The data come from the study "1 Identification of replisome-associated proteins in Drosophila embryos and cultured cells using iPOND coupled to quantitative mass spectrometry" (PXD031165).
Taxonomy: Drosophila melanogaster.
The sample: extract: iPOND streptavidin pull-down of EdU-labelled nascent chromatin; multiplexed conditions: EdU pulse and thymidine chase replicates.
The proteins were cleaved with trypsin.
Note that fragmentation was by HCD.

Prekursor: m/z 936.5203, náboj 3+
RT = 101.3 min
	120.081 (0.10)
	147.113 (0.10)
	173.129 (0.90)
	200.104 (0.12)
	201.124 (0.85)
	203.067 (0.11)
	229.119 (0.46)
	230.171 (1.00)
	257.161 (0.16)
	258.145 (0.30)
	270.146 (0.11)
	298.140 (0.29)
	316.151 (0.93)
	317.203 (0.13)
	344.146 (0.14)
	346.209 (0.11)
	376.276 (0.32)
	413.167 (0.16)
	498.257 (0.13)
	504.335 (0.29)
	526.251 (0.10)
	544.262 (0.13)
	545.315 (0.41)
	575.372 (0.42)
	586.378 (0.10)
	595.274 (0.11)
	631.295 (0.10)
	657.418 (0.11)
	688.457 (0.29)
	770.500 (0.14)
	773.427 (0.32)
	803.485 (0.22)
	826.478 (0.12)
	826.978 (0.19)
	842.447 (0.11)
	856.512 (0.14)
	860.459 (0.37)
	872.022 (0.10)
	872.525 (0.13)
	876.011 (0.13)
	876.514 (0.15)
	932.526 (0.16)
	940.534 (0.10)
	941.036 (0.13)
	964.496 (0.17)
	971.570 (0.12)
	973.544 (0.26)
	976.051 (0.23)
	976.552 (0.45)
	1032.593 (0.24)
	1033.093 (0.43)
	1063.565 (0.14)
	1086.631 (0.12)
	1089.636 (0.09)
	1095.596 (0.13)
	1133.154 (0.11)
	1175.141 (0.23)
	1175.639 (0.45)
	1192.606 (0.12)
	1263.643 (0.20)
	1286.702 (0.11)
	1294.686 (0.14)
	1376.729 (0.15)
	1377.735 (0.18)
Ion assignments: 376.276 -> y1 +K[TMT6plex], 504.335 -> y2 +Q, 575.372 -> y3 +A, 688.457 -> y4 +I, 803.485 -> y5 +D, 932.526 -> y6 +E, 1095.596 -> y7 +Y, 1294.686 -> y9 +AQ, 826.478 -> y10++ +K[TMT6plex], 876.011 -> y11++ +V, 940.534 -> y12++ +E, 976.051 -> y13++ +A, 1032.593 -> y14++ +I, 201.124 -> b2 +SL, 316.151 -> b3 +D, 544.262 -> b5 +LD, 631.295 -> b6 +S, 298.140 -> b3-H2O, 526.251 -> b5-H2O, 173.129 -> a2, 200.104 -> AQ internal, 203.067 -> DS internal, 229.119 -> LD internal, 344.146 -> DLD internal, 586.378 -> EVK[TMT6plex] internal, 657.418 -> AEVK[TMT6plex] internal, 230.171 -> cleaved tag, 826.978 -> y10++ isotope, 876.514 -> y11++ isotope, 941.036 -> y12++ isotope, 976.552 -> y13++ isotope, 1033.093 -> y14++ isotope
Call: SLDLDSIIAEVK[TMT6plex]AQYEDIAQK[TMT6plex]
Match probability: 99%
Chemical formula: C119[13C]8H209N27[15N]2O41
Calculated monoisotopic mass: 2806.5370 Da
Precursor mass error: +0.7 ppm
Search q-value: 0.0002
Source protein: Keratin, type II cytoskeletal 1 (KRT1, P04264)
Precursor neutral mass: 2806.539 Da